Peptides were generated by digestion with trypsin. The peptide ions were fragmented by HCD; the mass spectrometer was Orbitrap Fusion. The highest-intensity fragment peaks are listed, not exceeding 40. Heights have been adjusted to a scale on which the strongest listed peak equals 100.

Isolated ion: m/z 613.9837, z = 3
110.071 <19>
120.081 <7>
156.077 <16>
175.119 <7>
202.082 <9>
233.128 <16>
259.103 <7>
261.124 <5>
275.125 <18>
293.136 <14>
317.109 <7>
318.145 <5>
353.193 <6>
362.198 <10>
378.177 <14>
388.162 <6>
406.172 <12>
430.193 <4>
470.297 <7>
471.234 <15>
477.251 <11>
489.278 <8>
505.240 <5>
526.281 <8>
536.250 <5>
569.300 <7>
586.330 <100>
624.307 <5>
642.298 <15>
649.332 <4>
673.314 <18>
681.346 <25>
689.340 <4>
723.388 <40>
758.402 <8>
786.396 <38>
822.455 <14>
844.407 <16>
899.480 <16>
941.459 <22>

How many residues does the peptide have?
The peptide is 16 residues long.

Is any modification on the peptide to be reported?
No, none.

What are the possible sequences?
NSDLKDILPYGFAIHH
How sure: high
Next best: none

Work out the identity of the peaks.
y1 = 156.077, y2 = 293.136, y4 = 477.251, y6 = 681.346, y7 = 844.407, y8 = 941.459, y8^2 = 471.234, b2 = 202.082, b3 = 317.109, b4 = 430.193, b6 = 673.314, b7 = 786.396, b8 = 899.480, y2-H2O = 275.125, a7 = 758.402, internal PY-CO = 233.128, internal PY = 261.124, internal PYG = 318.145, internal LKDI = 470.297, internal PYGFA = 536.250, internal PYGFAI = 649.332, imm H = 110.071, imm F = 120.081